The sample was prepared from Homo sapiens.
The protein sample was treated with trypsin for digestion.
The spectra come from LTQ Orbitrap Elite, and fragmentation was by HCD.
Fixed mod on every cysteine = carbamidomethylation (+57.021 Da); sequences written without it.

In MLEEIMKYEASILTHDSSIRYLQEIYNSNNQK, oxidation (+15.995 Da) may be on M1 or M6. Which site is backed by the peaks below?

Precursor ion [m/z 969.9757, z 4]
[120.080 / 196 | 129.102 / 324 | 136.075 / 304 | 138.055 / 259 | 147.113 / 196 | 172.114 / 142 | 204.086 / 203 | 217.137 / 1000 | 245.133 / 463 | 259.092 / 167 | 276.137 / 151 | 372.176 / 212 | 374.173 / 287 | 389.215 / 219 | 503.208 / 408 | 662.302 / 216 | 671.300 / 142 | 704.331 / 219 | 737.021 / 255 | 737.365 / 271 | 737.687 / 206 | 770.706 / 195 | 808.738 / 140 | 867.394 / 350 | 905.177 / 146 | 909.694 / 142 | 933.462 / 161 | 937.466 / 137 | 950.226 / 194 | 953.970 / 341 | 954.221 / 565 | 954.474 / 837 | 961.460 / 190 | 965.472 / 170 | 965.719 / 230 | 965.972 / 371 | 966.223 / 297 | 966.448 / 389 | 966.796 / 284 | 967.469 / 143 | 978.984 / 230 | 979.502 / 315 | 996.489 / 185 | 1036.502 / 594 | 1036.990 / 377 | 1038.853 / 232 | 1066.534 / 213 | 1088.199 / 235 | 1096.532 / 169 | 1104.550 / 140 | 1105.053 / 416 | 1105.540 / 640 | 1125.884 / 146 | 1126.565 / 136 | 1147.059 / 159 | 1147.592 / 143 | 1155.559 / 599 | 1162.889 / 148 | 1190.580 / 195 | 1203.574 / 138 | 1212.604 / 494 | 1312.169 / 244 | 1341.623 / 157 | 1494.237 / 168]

It is on M6, making the peptide MLEEIM(ox)KYEASILTHDSSIRYLQEIYNSNNQK. The evidence from b(2)+ at 245.133, b(3)+ at 374.173 and b(4)+ at 503.208 fits M6 and not M1.

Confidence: 99%
Fragment ions:
| m/z | ion |
|---|---|
| 147.113 | y(1)+ |
| 389.215 | y(3)+ |
| 704.331 | y(6)+ |
| 867.394 | y(7)+ |
| 978.984 | y(16)++ |
| 1036.502 | y(17)++ |
| 1105.053 | y(18)++ |
| 737.021 | y(18)+++ |
| 1155.559 | y(19)++ |
| 770.706 | y(19)+++ |
| 1312.169 | y(22)++ |
| 1038.853 | y(26)+++ |
| 245.133 | b(2)+ |
| 374.173 | b(3)+ |
| 503.208 | b(4)+ |
| 1341.623 | b(11)+ |
| 671.300 | b(11)++ |
| 1104.550 | b(19)++ |
| 1096.532 | b(27)+++ |
| 129.102 | y(1)-H2O+ |
| 1147.059 | y(19)-NH3++ |
| 1203.574 | y(20)-NH3++ |
| 1190.580 | b(10)-CH4SO+ |
| 662.302 | b(11)-H2O++ |
| 217.137 | a(2)+ |
| 953.970 | precursor-CH4SO++++ |
| 965.472 | precursor-H2O++++ |
| 965.719 | precursor-NH3++++ |
| 259.092 | int EE |
| 276.137 | int M(ox)K |
| 372.176 | int LEE |
| 136.075 | imm Y |
| 954.221 | precursor-CH4SO++++ 13C |
| 954.474 | precursor-CH4SO++++ 13C2 |
| 965.972 | precursor-NH3++++ 13C |
| 966.223 | precursor-NH3++++ 13C2 |